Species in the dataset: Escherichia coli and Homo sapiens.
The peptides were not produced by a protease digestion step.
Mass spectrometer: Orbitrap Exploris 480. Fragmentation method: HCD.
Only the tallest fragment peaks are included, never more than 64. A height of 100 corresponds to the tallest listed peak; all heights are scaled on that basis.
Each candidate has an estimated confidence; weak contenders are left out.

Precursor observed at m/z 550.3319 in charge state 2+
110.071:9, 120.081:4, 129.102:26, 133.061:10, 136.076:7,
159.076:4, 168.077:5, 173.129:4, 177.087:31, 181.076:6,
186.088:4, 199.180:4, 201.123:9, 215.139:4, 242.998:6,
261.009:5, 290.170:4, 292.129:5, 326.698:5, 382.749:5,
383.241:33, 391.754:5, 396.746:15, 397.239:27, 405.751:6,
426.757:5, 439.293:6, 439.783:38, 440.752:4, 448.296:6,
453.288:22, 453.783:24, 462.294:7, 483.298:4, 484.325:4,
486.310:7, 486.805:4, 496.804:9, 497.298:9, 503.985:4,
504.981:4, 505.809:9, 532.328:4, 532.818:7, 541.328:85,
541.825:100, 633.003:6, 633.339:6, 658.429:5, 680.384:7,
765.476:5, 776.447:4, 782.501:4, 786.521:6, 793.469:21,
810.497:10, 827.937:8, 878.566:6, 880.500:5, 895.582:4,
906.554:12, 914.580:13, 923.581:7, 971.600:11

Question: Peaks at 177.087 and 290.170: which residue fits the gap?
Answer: The spacing comes out at 113.083. That corresponds to leucine or isoleucine (L/I), residue mass 113.084.

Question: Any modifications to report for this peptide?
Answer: No, nothing to report.

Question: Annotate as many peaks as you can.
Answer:
177.09: y2
290.17: y3
658.43: y6
786.52: y7
914.58: y9
971.60: y10
186.09: b2
810.50: b8
405.75: b8^2+
923.58: b9
462.29: b9^2+
505.81: b10^2+
159.08: y2-18
168.08: b2-18
680.38: b7-17
793.47: b8-17
396.75: b8-18^2+
397.24: b8-17^2+
906.55: b9-17
453.29: b9-18^2+
453.78: b9-17^2+
496.80: b10-18^2+
497.30: b10-17^2+
782.50: a8
895.58: a9
541.33: precursor-18^2+
541.83: precursor-17^2+
173.13: int IS-28
201.12: int IS

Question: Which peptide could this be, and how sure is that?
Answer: QGGAKRVIISA
Estimated probability: 99%

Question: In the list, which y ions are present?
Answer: y2, y3, y6, y7, y9 and y10.